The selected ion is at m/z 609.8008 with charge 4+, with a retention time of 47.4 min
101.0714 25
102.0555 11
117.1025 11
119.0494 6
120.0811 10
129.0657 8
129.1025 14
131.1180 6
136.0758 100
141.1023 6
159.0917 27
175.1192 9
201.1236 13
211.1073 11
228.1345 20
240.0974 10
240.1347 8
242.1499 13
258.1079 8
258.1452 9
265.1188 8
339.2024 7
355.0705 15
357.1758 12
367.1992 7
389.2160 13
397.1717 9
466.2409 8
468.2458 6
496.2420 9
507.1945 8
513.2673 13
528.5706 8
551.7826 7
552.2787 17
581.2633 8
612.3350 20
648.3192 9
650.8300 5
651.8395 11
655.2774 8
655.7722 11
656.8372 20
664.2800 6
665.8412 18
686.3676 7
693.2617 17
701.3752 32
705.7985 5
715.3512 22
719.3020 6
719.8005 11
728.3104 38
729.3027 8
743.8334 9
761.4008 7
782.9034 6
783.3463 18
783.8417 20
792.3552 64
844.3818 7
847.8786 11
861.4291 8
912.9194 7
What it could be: {"VQEVGVLQPAAISVYEYYNQK + a potassium ion in place of a proton (+37.956 Da) (site open)": 0.40}
Fragment matches:
101.07 → Imm-Q
102.06 → Imm-E
129.10 → y1-H2O
136.08 → Imm-Y
201.12 → int. IS
211.11 → b2-NH3
228.13 → b2
240.10 → int. QE-H2O
240.13 → int. PAA
242.15 → int. LQ
258.11 → int. QE
258.15 → y2-NH3
339.20 → int. LQP
357.18 → b3
389.22 → y3
496.24 → b5-NH3
513.27 → b5
552.28 → y4
612.34 → b6
664.28 → y10-NH3++
715.35 → y5
743.83 → y12++
783.35 → y13-H2O++
783.84 → y13-NH3++
792.36 → y13++
847.88 → y14-NH3++
912.92 → y15++

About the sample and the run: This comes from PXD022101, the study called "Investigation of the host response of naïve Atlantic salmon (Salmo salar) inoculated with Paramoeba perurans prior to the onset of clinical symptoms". The sample was obtained from Salmo salar. Sample conditions: material: blood serum. The digestion used trypsin. Run on Q Exactive, fragmented with HCD.